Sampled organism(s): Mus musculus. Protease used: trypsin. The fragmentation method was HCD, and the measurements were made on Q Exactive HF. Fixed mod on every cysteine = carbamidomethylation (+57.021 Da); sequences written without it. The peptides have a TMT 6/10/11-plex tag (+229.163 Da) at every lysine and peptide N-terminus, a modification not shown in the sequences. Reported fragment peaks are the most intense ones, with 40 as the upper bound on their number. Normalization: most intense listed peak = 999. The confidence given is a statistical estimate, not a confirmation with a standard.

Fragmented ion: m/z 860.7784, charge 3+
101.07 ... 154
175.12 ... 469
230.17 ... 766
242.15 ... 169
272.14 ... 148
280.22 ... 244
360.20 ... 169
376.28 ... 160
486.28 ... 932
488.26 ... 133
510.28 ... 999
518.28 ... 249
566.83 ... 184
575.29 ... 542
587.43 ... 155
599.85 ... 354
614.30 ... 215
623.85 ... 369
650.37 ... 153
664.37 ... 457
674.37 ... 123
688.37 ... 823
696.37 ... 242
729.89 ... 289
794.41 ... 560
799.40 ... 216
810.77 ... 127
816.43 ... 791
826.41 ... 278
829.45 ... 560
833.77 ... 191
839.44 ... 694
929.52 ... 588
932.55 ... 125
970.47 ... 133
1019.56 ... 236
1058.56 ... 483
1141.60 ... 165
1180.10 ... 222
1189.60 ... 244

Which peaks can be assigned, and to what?
175.12 is y1, 360.20 is y3, 488.26 is y4, 575.29 is y5, 688.37 is y6, 816.43 is y7, 929.52 is y8, 1058.56 is y9, 587.43 is b1, 1019.56 is b5, 510.28 is b5++, 566.83 is b6++, 623.85 is b7++, 826.41 is b10++, 272.14 is y2-NH3, 799.40 is y7-NH3, 1141.60 is y10-CH4SO, 839.44 is p-CH4SO+++, 242.15 is int. IQ, 101.07 is imm(Q), 230.17 is whole tag

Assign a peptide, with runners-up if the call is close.
KMEGDLNEM[Oxidation]EIQLSQANR
Probability correct: 0.98